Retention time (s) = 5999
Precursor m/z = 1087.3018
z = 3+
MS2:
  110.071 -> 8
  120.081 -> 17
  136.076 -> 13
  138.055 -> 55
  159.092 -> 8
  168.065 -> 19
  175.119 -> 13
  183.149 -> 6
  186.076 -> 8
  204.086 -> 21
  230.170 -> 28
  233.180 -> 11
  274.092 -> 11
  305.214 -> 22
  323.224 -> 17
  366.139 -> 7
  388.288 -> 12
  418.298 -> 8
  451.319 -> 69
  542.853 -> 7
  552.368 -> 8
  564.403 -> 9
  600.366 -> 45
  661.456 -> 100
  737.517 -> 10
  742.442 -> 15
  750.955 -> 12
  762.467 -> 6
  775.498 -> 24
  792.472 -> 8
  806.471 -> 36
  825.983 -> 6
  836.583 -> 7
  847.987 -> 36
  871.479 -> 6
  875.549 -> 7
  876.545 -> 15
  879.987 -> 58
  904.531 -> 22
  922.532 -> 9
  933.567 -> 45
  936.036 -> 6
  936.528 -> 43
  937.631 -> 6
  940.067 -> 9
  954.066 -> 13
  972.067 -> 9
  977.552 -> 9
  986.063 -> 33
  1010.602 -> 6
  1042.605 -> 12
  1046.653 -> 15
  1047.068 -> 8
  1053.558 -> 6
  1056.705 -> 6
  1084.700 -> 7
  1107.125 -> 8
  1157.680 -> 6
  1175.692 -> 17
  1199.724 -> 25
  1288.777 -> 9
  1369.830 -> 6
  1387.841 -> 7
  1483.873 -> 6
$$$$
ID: (tmtpro)-K(tmtpro)VTFN(deam)GLNQM(ox)IVIELGTNPLK(tmtpro) selected as M+1 - 0.90
Modified residues: a TMTpro tag on the N-terminus, a TMTpro tag on K1, deamidation on N5, oxidation on M10 and a TMTpro tag on K21; Formula: C129[13C]21H251N29[15N]6O41S; Explained intensity: 63%; Bonds covered: 19 of 20; Protein: Decorin (DCN, P07585); Residues: 167-187; Measured neutral mass: 3258.884 Da (M+1 peak)
Fragment assignments: 661.456 y(3), 451.319 y(1), 879.987 b(10)²⁺, 933.567 y(6), 600.366 b(5)²⁺, 936.528 b(11)²⁺, 806.471 b(9)²⁺, 986.063 b(12)²⁺, 1199.724 b(5), 775.498 y(4), 305.214 whole tag, 120.081 imm. F, 1175.692 y(8), 876.545 y(5), 1046.653 y(7), 742.442 b(8)²⁺, 1042.605 b(13)²⁺, 737.517 b(1), 564.403 y(2), 1288.777 y(9), 977.552 b(12)-NH3²⁺, 1107.125 b(14)²⁺, 836.583 b(2), 1387.841 y(10), 542.853 b(4)²⁺, 1084.700 b(4), 871.479 b(10)-NH3²⁺, 1157.680 y(8)-H2O, 1483.873 b(8), 1056.705 a(4), 937.631 b(3), 1369.830 b(7)

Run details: Organism of origin: Homo sapiens. Proteins were proteolysed with trypsin. Mass spectrometer: Orbitrap Exploris 480. Fragmentation method: HCD.